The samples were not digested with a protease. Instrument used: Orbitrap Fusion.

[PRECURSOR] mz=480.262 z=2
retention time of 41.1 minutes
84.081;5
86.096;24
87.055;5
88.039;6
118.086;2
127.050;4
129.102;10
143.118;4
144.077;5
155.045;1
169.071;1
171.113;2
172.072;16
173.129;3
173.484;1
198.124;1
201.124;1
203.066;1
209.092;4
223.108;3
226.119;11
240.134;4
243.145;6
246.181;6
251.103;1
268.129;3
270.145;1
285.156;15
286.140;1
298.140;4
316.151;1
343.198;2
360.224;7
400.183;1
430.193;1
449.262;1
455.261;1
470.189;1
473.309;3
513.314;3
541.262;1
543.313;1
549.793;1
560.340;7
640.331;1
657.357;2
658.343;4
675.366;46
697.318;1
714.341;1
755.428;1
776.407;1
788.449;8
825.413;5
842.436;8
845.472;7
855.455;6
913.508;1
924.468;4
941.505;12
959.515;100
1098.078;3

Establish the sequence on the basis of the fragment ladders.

Taking the precursor at m/z 480.262 with its charge of 2+, we get a neutral mass of 958.509 Da.

Start at 19.018 (water plus a proton) and follow the y series from the C-terminus:
y1 118.086: +99.068 = V
y2 246.181: +128.095 = K
y3 360.224: +114.043 = N
y4 473.309: +113.085 = L/I
y5 560.340: +87.031 = S
y6 675.366: +115.026 = D
y7 788.449: +113.083 = L/I
y8 845.472: +57.023 = G
Taking the last y ion from MH+ leaves 114.04 = N

b series from the N-terminal end, starting value H+ (1.007):
b2 172.072: +171.065 = maybe G + N; order not shown
b3 285.156: +113.084 = L/I
b4 400.183: +115.027 = D
b 714.341: +314.158 = maybe K + W; order not shown
b 842.436: +128.095 = K
MH+ - H2O - last b ion: 99.07 = V

Sequence matched: NGIDSINKV (theoretical mass 958.508 Da). Telling L from I takes more than these masses.

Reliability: very strong
Assigned peaks:
- 118.09: y1
- 246.18: y2
- 360.22: y3
- 473.31: y4
- 560.34: y5
- 675.37: y6
- 788.45: y7
- 845.47: y8
- 172.07: b2
- 285.16: b3
- 400.18: b4
- 714.34: b7
- 842.44: b8
- 343.20: y3-NH3
- 543.31: y5-NH3
- 657.36: y6-H2O
- 658.34: y6-NH3
- 155.05: b2-NH3
- 268.13: b3-NH3
- 470.19: b5-NH3
- 697.32: b7-NH3
- 825.41: b8-NH3
- 87.06: a1
- 144.08: a2
- 959.52: parent
- 143.12: internal GI-CO
- 171.11: internal GI
- 173.13: internal SI-CO
- 201.12: internal SI
- 203.07: internal DS
- 243.15: internal NK
- 286.14: internal GID
- 298.14: internal IDS-H2O
- 316.15: internal IDS
- 430.19: internal DSIN
- 84.08: immonium K-NH3
- 86.10: immonium L/I
- 88.04: immonium D